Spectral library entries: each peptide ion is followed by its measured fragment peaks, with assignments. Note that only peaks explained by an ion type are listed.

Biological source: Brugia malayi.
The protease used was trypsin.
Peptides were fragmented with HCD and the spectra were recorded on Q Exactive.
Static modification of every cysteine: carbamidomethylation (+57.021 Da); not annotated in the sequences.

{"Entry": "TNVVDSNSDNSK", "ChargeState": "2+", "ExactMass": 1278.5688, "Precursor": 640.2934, "MZ": [129.102,147.112,199.071,216.097,234.144,315.165,348.186,751.319,866.346,965.414,1064.485], "height": [157,96,88,999,80,321,112,143,405,359,164], "annotation": ["y1-H2O","y1","b2-NH3","b2","y2","b3","y3","y7","y8","y9","y10"]}
Confidence: secure

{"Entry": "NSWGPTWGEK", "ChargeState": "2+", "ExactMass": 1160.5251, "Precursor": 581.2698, "MZ": [127.086,129.102,130.086,147.112,155.081,159.091,171.112,174.087,184.071,199.107,202.082,238.118,244.107,246.123,256.128,258.144,274.118,333.176,370.150,388.160,480.731,519.254,620.301,717.354,774.375,960.454], "height": [93,153,115,133,70,999,53,246,40,45,148,56,60,62,64,72,39,192,66,104,48,152,41,206,576,221], "annotation": ["internal GP-CO","y1-H2O","y1-NH3","y1","internal GP","immonium W","internal PT-CO","a2","b2-H2O","internal PT","b2","internal GPT-H2O","internal WG","internal SW-CO","internal GPT","y2-H2O","internal SW","y3","b3-H2O","b3","y8++","y4","y5","y6","y7","y8"]}
Confidence: secure

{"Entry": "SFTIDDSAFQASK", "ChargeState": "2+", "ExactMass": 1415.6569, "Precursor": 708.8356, "MZ": [101.071,120.081,129.102,130.086,147.112,187.144,197.128,207.112,215.138,231.060,234.144,235.107,276.133,300.082,305.181,318.092,318.144,336.154,389.129,415.229,416.212,431.227,433.239,580.307,651.343,699.827,738.375,853.402,968.429,1081.512,1182.561], "height": [77,552,94,63,81,348,43,999,69,55,112,290,91,126,113,54,206,164,38,40,65,50,57,66,48,60,79,99,345,110,108], "annotation": ["immonium Q","immonium F","y1-H2O","y1-NH3","y1","internal TI-CO","internal TI-H2O","a2","internal TI","internal DD","y2","b2","internal FQ","internal DDS-H2O","y3","internal DDS","b3-H2O","b3","internal DDSA","y4-H2O","y4-NH3","b4-H2O","y4","y5","y6","p-H2O++","y7","y8","y9","y10","y11"]}
Confidence: secure

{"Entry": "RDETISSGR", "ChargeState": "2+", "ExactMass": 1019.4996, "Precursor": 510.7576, "MZ": [102.055,112.087,157.108,158.092,175.119,215.113,245.076,255.108,272.135,373.182,401.177,406.205,485.198,501.750,502.246,519.290,620.333,732.350,749.378,864.405], "height": [169,806,172,768,999,278,149,292,293,199,224,221,151,143,590,147,219,171,228,311], "annotation": ["immonium E","immonium R-NH3","y1-H2O","y1-NH3","y1","y2-NH3","internal DE","b2-NH3","b2","a3","b3","y4","b4-NH3","p-H2O++","p-NH3++","y5","y6","y7-NH3","y7","y8"]}
Confidence: secure

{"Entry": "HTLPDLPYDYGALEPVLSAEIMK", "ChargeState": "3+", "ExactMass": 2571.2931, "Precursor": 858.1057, "MZ": [102.055,110.071,129.102,136.075,147.112,159.076,169.133,197.128,213.086,215.138,239.113,243.133,278.152,288.118,310.212,326.170,352.198,376.149,391.236,401.201,494.280,546.265,564.276,597.324,636.796,659.348,672.315,677.360,791.431,987.552,1052.504,1116.596,1343.623], "height": [134,403,157,834,157,170,616,503,234,137,428,224,192,224,149,173,142,648,122,154,245,166,200,210,250,219,157,607,235,999,231,233,242], "annotation": ["immonium E","immonium H","y1-H2O","immonium Y","y1","internal SA","internal PV-CO","internal PV","internal PD","internal TL","b2","internal LE","y2","internal SAE","internal PVL","internal LPD","b3","internal PYD","y3","internal LSAE","y9++","b5-H2O","b5","internal PVLSAE","b11++","b6-H2O","b12++","b6","y7","y9","b9","y10","b12"]}
Confidence: secure

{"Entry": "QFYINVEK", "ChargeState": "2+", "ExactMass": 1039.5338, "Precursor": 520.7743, "MZ": [101.071,102.055,120.081,129.102,130.086,136.076,147.113,186.123,214.119,228.134,248.139,249.159,258.123,258.145,276.155,277.155,343.160,375.223,391.197,421.186,422.168,489.266,511.768,534.270,602.350,648.313,747.382,765.413], "height": [69,90,509,290,209,999,213,170,94,143,119,189,317,261,159,77,53,84,90,156,54,266,446,57,158,135,49,174], "annotation": ["a1","immonium E","immonium F","y1-H2O","y1-NH3","immonium Y","y1","internal NV-CO","internal NV","internal IN","a2","internal YI-CO","b2-H2O","y2-H2O","y2","internal YI","internal NVE","y3","internal YIN","b3-H2O","b3-NH3","y4","p-H2O++","b4-H2O","y5","b5-H2O","b6-H2O","y6"]}
Confidence: secure